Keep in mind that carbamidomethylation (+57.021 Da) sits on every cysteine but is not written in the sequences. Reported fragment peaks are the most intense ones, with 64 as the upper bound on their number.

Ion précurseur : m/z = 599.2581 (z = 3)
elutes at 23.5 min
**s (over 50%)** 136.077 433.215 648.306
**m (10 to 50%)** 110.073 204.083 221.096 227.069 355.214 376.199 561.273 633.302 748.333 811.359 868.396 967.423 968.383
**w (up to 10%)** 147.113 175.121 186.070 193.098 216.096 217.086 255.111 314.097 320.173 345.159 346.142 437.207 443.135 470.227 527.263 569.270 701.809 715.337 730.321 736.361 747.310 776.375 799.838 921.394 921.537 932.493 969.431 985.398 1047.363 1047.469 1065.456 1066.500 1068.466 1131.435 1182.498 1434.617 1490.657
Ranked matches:
- YGSGSGGFNTGYSQGSGGR (confident)
PTMs: none
Theoretical neutral mass: 1794.7558 Da
Explained intensity: 55%
Observed mass: 1794.752 Da
Residues whose order the peaks leave open: Y1-G2, S3-N9, S16-G18
Ions assigned:
m/z 136.077: immonium Y
m/z 433.215: y5
m/z 648.306: y7
m/z 561.273: y6
m/z 868.396: y9
m/z 811.359: y8
m/z 221.096: b2
m/z 376.199: y4
m/z 968.383: b11-NH3
m/z 175.121: y1
m/z 193.098: a2
m/z 985.398: b11
m/z 969.431: y10
m/z 1065.456: y11-H2O
m/z 1131.435: b12-NH3

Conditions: The sample was taken from Ornithodoros moubata. Sample conditions: material: saliva; time: adult. Proteolysis: trypsin. The mass spectrometer used for acquisition was TripleTOF 6600.